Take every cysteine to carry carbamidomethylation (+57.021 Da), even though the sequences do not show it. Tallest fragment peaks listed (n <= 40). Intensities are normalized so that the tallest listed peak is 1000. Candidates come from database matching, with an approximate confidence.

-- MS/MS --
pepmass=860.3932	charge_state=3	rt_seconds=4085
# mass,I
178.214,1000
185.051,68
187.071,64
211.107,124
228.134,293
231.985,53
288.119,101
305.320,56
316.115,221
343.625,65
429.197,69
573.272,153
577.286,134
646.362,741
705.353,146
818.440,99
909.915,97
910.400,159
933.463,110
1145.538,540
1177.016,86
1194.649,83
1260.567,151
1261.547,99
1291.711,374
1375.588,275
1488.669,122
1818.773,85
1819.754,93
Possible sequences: {"VQTDAFVSNELDDPDDLQCK[GG]R": "secure, 99%"}
Modifications: a diglycine remnant of ubiquitin on K20 | Theoretical neutral mass: 2578.1606 Da | Precursor error: -1.1 ppm | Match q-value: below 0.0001 | Protein match: Translation initiation factor eIF2B subunit delta (EIF2B4, Q9UI10) | Protein positions: 447-467 | Observed mass: 2578.158 Da | Residues whose order the peaks leave open: V1-Q2, T3-V7, S8-E10, P14-D15, C19-R21
Fragment assignments:
mz,ion
577.286,y3
705.353,y4
818.440,y5
933.463,y6
1145.538,y8
573.272,y8^2
1260.567,y9
1375.588,y10
1488.669,y11
1818.773,y14
909.915,y14^2
228.134,b2
211.107,b2-17
187.071,DA internal
288.119,TDA internal

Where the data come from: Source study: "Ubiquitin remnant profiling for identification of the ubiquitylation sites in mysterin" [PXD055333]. Source organism: Homo sapiens. Recorded for this sample: strain: HEK293T; material: cells; genotype: mysterin wild type overexpression; extract: K-ε-GG ubiquitin remnant peptide enrichment. The peptides result from digestion with trypsin. Fragment spectra were generated by HCD and measured on Orbitrap Fusion Lumos.